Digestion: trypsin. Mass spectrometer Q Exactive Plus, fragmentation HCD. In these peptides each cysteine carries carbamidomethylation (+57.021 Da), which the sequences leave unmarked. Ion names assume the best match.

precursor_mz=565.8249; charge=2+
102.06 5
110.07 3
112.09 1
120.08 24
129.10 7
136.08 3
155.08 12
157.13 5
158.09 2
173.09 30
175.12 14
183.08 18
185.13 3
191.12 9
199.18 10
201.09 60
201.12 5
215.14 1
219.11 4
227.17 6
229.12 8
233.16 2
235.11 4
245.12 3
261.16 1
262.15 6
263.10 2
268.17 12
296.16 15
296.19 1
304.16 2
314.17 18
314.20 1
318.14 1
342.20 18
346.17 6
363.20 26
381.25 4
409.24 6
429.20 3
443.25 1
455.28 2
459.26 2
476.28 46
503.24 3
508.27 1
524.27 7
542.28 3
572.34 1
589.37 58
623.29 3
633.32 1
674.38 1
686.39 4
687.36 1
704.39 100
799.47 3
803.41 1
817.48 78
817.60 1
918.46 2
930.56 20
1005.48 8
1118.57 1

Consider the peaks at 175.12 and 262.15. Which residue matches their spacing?
The spacing comes out at 87.03. That corresponds to serine (S), residue mass 87.03.

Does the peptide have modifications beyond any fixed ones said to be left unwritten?
No, nothing to report.

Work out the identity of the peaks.
y6 704.39; y7 817.48; b2 201.09; y5 589.37; y4 476.28; a2 173.09; y3 363.20; y8 930.56; b3 314.17; b2-H2O 183.08; internal ILD 342.20; b3-H2O 296.16; y1 175.12; internal IL-CO 199.18; internal LD 229.12; b5-H2O 524.27; y2 262.15; y3-NH3 346.17; y7^2+ 409.24; internal IL 227.17; internal LD-CO 201.12; a1 102.06; internal AI-CO 157.13; y2-NH3 245.12; b5 542.28; y7-H2O 799.47; internal AI 185.13; internal ILDI 455.28; y1-NH3 158.09; y4-NH3 459.26; R-NH3 immonium 112.09; y6-NH3 687.36; internal IT 215.14; internal DIIT 443.25; y5-NH3 572.34

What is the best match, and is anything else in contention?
{"EAILDIITSR": "99%"}

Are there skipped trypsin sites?
No, none.

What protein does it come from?
Annexin A6 (ANXA6, P08133), residues 41 to 50.